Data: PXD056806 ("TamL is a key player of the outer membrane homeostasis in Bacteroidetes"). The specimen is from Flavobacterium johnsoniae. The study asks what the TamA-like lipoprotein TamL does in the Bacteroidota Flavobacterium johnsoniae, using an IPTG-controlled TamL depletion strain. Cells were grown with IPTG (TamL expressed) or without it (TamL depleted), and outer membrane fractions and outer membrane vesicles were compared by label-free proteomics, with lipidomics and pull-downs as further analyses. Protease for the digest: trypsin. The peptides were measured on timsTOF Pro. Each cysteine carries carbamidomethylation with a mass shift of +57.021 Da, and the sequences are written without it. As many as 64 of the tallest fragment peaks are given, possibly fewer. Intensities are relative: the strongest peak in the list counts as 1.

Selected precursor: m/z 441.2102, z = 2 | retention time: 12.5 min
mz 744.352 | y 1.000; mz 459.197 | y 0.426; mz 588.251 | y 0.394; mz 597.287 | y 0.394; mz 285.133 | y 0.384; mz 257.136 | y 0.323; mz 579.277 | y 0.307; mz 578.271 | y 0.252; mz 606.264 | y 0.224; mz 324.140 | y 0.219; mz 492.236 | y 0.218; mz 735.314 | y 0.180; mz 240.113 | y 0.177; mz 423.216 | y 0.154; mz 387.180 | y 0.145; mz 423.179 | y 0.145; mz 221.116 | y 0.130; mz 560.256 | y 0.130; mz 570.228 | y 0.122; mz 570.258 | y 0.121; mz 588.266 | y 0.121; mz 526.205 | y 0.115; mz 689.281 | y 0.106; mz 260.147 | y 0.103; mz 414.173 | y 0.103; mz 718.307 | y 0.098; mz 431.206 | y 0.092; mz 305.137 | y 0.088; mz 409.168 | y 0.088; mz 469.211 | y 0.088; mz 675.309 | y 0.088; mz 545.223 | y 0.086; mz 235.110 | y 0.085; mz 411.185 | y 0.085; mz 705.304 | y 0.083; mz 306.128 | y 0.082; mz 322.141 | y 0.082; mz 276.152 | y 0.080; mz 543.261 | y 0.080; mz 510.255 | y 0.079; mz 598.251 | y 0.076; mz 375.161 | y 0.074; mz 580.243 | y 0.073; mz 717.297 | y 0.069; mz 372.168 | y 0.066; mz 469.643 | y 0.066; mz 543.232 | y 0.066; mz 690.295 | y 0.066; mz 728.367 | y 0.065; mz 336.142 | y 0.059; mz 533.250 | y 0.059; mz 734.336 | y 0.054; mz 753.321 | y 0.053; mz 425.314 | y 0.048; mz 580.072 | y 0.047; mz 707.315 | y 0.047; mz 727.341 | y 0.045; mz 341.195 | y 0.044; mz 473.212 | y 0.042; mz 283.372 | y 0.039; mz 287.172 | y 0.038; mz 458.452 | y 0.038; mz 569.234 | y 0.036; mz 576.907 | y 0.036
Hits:
- HFSSFEK: near certain
Molecular formula: C41H56N10O12
Backbone bonds with an ion: 6 of 6
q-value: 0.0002
Fragment assignments:
276.152 → y2
423.216 → y3
510.255 → y4
597.287 → y5
744.352 → y6
285.133 → b2
372.168 → b3
459.197 → b4
606.264 → b5
735.314 → b6
492.236 → y4-H2O
579.277 → y5-H2O
588.251 → b5-H2O
717.297 → b6-H2O
257.136 → a2
578.271 → a5
707.315 → a6
322.141 → int FSS